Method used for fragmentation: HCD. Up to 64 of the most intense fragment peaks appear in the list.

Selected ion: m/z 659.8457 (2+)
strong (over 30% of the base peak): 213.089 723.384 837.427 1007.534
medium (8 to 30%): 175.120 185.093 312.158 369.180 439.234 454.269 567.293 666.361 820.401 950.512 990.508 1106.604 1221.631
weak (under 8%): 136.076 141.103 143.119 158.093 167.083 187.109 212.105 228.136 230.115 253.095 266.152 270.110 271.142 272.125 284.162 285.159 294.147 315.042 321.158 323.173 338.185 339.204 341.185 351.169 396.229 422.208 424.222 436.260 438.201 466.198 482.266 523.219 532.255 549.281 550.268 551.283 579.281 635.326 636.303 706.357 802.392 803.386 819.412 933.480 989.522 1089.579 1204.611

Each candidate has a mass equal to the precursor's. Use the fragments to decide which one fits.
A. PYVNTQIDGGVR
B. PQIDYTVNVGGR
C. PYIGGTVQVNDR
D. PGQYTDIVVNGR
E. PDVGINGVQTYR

E
In terms of matched b and y ions, the counts are 2 for A, 3 for B, 2 for C, 2 for D and 15 for E.

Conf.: 99%
Ions assigned:
136.08 Y immonium
158.09 y1-NH3
175.12 y1
185.09 a2
212.11 internal QT-H2O
213.09 b2
228.14 internal IN
230.12 internal QT
271.14 internal NGV
272.13 internal DVG
284.16 a3
285.16 internal GIN
294.15 b3-H2O
312.16 b3
321.16 y2-NH3
338.19 y2
341.19 a4
351.17 b4-H2O
369.18 b4
422.21 y3-NH3
439.23 y3
454.27 a5
482.27 b5
549.28 y4-H2O
550.27 y4-NH3
567.29 y4
579.28 b6-NH3
636.30 b7-NH3
666.36 y5
706.36 y6-NH3
723.38 y6
819.41 y7-H2O
820.40 y7-NH3
837.43 y7
933.48 y8-NH3
950.51 y8
989.52 y9-H2O
990.51 y9-NH3
1007.53 y9
1089.58 y10-NH3
1106.60 y10
1204.61 y11-NH3
1221.63 y11